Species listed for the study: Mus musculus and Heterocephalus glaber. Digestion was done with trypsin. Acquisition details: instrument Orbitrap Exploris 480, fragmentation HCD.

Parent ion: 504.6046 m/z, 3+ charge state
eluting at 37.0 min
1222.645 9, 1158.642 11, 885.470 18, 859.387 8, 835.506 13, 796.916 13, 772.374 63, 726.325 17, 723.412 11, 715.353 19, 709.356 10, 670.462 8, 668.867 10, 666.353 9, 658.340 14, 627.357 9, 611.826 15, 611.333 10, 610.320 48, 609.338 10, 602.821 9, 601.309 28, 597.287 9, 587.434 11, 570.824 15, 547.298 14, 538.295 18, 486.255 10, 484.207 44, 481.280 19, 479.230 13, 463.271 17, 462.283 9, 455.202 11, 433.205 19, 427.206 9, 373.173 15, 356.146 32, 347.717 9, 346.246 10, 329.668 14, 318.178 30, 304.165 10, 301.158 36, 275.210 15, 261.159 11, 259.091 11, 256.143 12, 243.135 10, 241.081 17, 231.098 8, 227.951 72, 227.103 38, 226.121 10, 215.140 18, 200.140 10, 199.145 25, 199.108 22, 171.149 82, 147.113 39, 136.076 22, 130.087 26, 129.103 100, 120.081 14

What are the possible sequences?
QGAKLELGGGPWGNK, probability 0.99

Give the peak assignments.
mz,ion
147.113,y1 +K
261.159,y2 +N
318.178,y3 +G
601.309,y5 +PW
301.158,y5^2
658.340,y6 +G
329.668,y6^2
715.353,y7 +G
772.374,y8 +G
885.470,y9 +L
627.357,b6
129.103,y1-18
130.087,y1-17
481.280,b5-17
609.338,b6-18
610.320,b6-17
723.412,b7-17
455.202,int(PWGN)

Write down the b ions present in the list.
b6.

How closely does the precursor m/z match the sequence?
Compared with the calculated m/z (504.6037), the error amounts to +1.8 ppm.